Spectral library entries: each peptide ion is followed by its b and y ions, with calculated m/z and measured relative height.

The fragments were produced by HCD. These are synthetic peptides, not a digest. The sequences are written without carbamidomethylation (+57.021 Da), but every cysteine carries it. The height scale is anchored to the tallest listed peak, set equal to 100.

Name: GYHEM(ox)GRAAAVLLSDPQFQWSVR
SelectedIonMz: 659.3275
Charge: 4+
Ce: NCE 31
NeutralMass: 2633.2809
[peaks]
175.119(15) = y1
274.153(1) = y4^2+
274.187(5) = y2
358.151(8) = b3
361.219(21) = y3
411.716(3) = y6^2+
459.698(1) = b8^2+
487.194(4) = b4
495.217(8) = b9^2+
524.272(49) = y8^2+
530.735(55) = b10^2+
547.299(45) = y4
562.275(2) = b16^3+
580.269(100) = b11^2+
581.786(6) = y9^2+
636.811(70) = b12^2+
653.984(2) = b18^3+
675.357(45) = y5
693.353(21) = b13^2+
736.869(7) = b14^2+
738.386(2) = y12^2+
794.383(40) = b15^2+
805.406(3) = y21^3+
822.426(67) = y6
823.438(33) = y14^2+
842.909(4) = b16^2+
906.939(5) = b17^2+
950.484(16) = y7
980.473(2) = b18^2+
989.426(3) = b9
1047.537(22) = y8
1060.463(6) = b10
1159.531(12) = b11
1230.592(2) = b22^2+
1249.596(2) = y10
1272.615(4) = b12
1385.699(1) = b13
1587.758(2) = b15
//

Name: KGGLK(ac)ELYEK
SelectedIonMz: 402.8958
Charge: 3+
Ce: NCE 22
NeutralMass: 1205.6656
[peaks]
147.113(21) = y1
220.113(4) = y3^2+
263.671(42) = b5^2+
276.155(20) = y2
276.655(13) = y4^2+
328.192(24) = b6^2+
356.229(28) = b4
384.734(4) = b7^2+
426.229(17) = y6^2+
439.219(87) = y3
526.335(47) = b5
552.303(77) = y4
655.377(64) = b6
681.345(100) = y5
768.461(14) = b7
931.525(3) = b8
//

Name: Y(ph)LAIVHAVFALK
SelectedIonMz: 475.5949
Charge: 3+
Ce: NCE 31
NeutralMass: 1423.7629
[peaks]
147.113(36) = y1
260.197(12) = y2
357.121(28) = b2
393.237(100) = y7^2+
428.158(4) = b3
442.771(69) = y8^2+
478.302(12) = y4
499.313(22) = y9^2+
534.832(80) = y10^2+
577.371(16) = y5
591.374(27) = y11^2+
648.408(51) = y6
785.467(56) = y7
884.535(32) = y8
//

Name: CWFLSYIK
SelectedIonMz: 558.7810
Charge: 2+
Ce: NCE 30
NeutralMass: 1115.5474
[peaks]
147.113(19) = y1
260.197(13) = y2
347.117(32) = b2
423.260(10) = y3
494.186(14) = b3
510.292(28) = y4
623.376(33) = y5
770.445(100) = y6
956.524(14) = y7
//

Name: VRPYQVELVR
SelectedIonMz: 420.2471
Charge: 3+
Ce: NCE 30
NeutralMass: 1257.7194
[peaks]
175.119(21) = y1
256.177(15) = b2
274.187(13) = y2
308.195(2) = y5^2+
322.679(22) = b5^2+
353.230(1) = b3
372.214(2) = b6^2+
387.271(42) = y3
516.314(100) = y4
580.333(3) = y9^2+
615.382(55) = y5
644.352(49) = b5
743.420(9) = b6
872.462(3) = b7
//

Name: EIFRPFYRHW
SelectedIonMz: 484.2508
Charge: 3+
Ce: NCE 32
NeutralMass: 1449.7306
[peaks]
205.097(10) = y1
243.134(2) = b2
342.156(6) = y2
453.224(8) = y6^2+
498.257(6) = y3
531.275(19) = y7^2+
546.303(25) = b4
555.298(7) = b8^2+
604.809(100) = y8^2+
623.828(8) = b9^2+
661.351(26) = y9^2+
808.389(8) = y5
905.442(24) = y6
//